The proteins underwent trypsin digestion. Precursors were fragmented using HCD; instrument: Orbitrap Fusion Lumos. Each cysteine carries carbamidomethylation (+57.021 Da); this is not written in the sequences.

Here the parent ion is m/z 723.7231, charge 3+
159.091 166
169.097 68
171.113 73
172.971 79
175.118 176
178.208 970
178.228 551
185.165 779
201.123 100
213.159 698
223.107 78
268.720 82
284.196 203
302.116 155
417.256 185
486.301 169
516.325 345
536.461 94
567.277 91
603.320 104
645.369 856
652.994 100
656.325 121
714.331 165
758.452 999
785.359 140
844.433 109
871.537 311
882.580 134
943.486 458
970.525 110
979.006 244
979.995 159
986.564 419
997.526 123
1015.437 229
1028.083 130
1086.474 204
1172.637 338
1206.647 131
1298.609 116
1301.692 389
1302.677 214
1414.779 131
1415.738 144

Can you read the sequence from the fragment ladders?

The neutral mass calculated from the precursor m/z 723.7231 and charge 3+ is 2168.147 Da.

y ions read from the C-terminal end; the starting point is water plus a proton (19.018):
y1 175.118: +156.100 = R
y(n) 417.256: +242.138 = a gap that fits E + L/I, or K + N (order open)
y(n) 516.325: +99.069 = V
y(n) 645.369: +129.044 = E
y(n) 758.452: +113.083 = L/I
y(n) 871.537: +113.085 = L/I
y(n) 986.564: +115.027 = D
y(n) 1172.637: +186.073 = W
y(n) 1301.692: +129.055 = E
y(n) 1414.779: +113.087 = L/I
Delta mass, final y ion to intact peptide (MH+): 754.38 = residues not identified by this step

b ladder, starting at 1.007 for a proton, read from the N-terminus:
b2 213.159: +212.152 = a gap that fits L/I + V (order open)
b3 284.196: +71.037 = A
b(n) 997.526: +713.330 = residues not identified by this step

Across the two ladders, b 284.196 to the complement of y 1414.779: 471.19 = residues not identified by this step

That gives (212.152 Da)A(471.19 Da)LEWDLLEV(242.138 Da)R; these steps do not settle the rest. Leu and Ile weigh the same, so both are written L.

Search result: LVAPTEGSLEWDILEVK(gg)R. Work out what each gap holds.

Gap 212.152 -> LV (212.152)
Gap 471.19 -> PTEGS (471.197)
Gap 242.138 -> K(gg) (242.138)
Calculated mass 2168.148 Da; observed 2168.147 Da.

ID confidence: confident, 99%
Ion assignments:
y1+ +R 175.118
y2+ +K(gg) 417.256
y3+ +V 516.325
y4+ +E 645.369
y5+ +L 758.452
y6+ +I 871.537
y7+ +D 986.564
y8+ +W 1172.637
y9+ +E 1301.692
y10+ +L 1414.779
y13++ +EGS 844.433
y15++ +PT 943.486
y16++ +A 979.006
b2+ +LV 213.159
b3+ +A 284.196
b10+ 997.526
a2+ 185.165
internal AP 169.097
internal VA 171.113
internal SL 201.123
internal WD 302.116
Imm-W 159.091